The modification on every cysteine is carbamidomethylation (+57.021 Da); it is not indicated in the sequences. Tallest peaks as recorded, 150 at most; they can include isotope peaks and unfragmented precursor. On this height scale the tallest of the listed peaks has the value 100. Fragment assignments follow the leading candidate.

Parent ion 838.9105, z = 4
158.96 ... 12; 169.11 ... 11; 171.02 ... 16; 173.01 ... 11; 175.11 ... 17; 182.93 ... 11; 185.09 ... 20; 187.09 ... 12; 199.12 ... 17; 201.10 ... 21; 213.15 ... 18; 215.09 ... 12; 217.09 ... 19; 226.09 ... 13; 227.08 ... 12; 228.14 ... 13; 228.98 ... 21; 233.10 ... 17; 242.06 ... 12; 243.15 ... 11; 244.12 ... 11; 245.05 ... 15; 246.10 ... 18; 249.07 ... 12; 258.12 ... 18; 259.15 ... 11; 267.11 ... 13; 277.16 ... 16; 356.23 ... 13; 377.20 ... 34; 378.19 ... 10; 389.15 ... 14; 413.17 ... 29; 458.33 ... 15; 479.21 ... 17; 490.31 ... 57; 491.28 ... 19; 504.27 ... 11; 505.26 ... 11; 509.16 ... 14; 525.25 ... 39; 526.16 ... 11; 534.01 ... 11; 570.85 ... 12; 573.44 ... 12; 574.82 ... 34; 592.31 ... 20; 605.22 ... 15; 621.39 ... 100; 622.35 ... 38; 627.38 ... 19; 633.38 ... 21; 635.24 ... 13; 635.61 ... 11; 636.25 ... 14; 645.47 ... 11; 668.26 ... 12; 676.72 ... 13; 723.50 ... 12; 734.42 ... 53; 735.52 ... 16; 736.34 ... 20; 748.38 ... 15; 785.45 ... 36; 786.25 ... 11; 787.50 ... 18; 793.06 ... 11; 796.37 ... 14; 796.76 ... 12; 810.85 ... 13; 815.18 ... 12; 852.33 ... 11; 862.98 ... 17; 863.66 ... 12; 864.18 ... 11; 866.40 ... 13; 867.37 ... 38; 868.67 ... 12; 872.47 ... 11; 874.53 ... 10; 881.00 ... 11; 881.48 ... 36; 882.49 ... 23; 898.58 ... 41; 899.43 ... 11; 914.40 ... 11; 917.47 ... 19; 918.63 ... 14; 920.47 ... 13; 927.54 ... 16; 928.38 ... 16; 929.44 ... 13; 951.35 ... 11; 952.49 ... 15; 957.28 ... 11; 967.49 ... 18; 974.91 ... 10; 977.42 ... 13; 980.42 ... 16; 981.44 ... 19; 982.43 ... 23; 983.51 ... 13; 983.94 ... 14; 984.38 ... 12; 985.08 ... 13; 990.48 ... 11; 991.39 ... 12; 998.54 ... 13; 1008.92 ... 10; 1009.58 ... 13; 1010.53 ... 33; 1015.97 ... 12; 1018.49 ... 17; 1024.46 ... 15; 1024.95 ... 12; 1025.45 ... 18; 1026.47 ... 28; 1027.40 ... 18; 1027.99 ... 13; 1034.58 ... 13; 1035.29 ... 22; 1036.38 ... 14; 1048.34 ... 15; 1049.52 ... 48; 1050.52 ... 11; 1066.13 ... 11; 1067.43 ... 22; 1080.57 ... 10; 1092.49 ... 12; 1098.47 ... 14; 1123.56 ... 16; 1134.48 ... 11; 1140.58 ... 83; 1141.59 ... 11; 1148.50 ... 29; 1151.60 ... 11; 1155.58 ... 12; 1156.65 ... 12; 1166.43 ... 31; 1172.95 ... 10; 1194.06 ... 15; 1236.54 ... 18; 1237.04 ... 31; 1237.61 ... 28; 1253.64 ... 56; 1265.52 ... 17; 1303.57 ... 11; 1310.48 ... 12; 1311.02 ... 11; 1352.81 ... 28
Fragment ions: 175.11 y_1 +R | 246.10 y_2 +A | 377.20 y_3 +M | 490.31 y_4 +L | 621.39 y_5 +M | 734.42 y_6 +I | 881.48 y_7 +F | 1010.53 y_8 +E | 213.15 b_2 +VI | 479.21 b_4 +EH | 592.31 b_5 +I | 866.40 b_7 +ME(me) | 981.44 b_8 +D | 990.48 b_17^2 | 1237.04 b_21^2 | 228.14 y_2-H2O | 378.19 y_3 13C | 622.35 y_5 13C | 735.52 y_6 13C | 882.49 y_7 13C
Assignment: VIEHIME(me)DLDTNADKQLSFEEFIMLMAR (70%) or VIEHIMED(me)LDTNADKQLSFEEFIMLMAR (5%)
Neutral mass: 3351.613 Da

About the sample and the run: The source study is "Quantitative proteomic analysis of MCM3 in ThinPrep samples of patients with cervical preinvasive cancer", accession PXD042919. Species of origin: Homo sapiens. The sample: material: cervical cytology cells (ThinPrep liquid-based sample); method: Orbitrap Fusion, DDA. Proteins were digested with trypsin. Fragment tolerance: 0.5 m/z.